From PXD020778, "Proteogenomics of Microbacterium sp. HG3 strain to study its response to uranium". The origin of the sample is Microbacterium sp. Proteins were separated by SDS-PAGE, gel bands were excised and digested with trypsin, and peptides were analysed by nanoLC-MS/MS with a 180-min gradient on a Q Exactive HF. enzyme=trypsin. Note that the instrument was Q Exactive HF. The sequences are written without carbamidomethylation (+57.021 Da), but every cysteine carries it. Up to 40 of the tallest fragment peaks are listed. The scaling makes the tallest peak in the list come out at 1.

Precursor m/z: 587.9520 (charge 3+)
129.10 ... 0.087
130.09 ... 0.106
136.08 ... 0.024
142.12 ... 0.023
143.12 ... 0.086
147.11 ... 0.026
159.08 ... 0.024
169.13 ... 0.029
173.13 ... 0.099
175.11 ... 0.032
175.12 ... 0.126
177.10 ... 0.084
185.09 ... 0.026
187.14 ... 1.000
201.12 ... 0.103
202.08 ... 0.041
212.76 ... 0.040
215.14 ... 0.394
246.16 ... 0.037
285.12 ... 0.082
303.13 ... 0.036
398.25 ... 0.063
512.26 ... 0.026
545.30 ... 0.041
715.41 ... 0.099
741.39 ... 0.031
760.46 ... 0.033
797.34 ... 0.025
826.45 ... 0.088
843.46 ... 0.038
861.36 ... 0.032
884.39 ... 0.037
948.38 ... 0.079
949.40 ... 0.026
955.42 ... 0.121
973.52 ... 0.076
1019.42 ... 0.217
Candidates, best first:
1. TLLSNTIASSM[Oxidation]DEHAR [90%]
Modified residues: oxidation on M11
Chemical formula: C71H120N22O28S
Mass error: -1.2 ppm
Matched intensity: 69%
Bond coverage: 7 of 15
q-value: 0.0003
From protein: tRNA N6-adenosine threonylcarbamoyltransferase (tsaD, A0A4Y4B9K2)
Protein positions: 25-40
Precursor neutral mass: 1760.834 Da
Ions assigned: 175.12 y1, 246.16 y2, 512.26 y4, 861.36 y7, 948.38 y8, 1019.42 y9, 215.14 b2, 884.39 y8-CH4SO, 955.42 y9-CH4SO, 187.14 a2, 159.08 AS internal, 173.13 LS-CO internal, 201.12 LS internal, 202.08 SN internal, 285.12 SNT-H2O internal, 303.13 SNT internal